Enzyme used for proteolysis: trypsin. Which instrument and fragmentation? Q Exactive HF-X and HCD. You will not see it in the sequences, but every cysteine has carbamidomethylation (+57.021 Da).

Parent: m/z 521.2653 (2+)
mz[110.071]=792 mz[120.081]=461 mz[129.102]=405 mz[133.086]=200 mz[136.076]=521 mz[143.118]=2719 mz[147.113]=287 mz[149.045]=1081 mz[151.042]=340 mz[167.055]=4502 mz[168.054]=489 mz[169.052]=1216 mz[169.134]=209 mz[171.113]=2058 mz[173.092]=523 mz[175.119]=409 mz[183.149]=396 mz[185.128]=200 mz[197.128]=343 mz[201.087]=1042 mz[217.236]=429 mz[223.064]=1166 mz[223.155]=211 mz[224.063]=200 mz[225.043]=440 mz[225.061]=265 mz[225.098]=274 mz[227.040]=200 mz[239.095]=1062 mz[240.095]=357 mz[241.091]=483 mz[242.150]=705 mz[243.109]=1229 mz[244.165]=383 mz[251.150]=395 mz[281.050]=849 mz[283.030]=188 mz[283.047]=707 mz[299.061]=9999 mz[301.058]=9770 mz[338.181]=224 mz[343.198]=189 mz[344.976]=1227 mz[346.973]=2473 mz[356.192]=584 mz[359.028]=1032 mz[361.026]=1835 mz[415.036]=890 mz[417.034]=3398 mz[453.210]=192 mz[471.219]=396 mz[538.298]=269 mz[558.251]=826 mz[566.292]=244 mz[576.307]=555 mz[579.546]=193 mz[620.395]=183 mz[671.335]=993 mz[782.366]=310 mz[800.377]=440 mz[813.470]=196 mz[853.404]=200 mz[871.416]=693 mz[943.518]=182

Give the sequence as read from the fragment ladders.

The 2+ precursor at m/z 521.2653 corresponds to a neutral mass of 1040.516 Da.

From a start of water plus a proton (19.018), the y ions read from the C-terminal end:
y2 243.109: +224.091 = a gap that could be H + S
y3 356.192: +113.083 = L/I
y4 471.219: +115.027 = D
y5 558.251: +87.032 = S
y6 671.335: +113.084 = L/I
y7 800.377: +129.042 = E
y8 871.416: +71.039 = A
Gap from the last y ion to MH+: 170.11 = a gap that could be A + V, or G + L/I

b series, N-terminal end first, starting from the mass of a proton (1.007):
b2 171.113: +170.106 = a gap that could be A + V, or G + L/I
b3 242.150: +71.037 = A

These steps get as far as {170.106}AELSDL{224.091}, leaving the gaps open. Leu and Ile weigh the same, so both are written L.

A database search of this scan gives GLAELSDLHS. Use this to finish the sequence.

170.106: GL, 170.106 by calculation
224.091: HS, 224.091 by calculation
Its calculated mass is 1040.514 Da, and the precursor gives 1040.516.

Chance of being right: 0.99
Peak assignments:
110.071	imm(H)
143.118	a2
171.113	b2
225.098	y2-18
242.150	b3
243.109	y2
338.181	y3-18
356.192	y3
453.210	y4-18
471.219	y4
558.251	y5
671.335	y6
782.366	y7-18
800.377	y7
853.404	y8-18
871.416	y8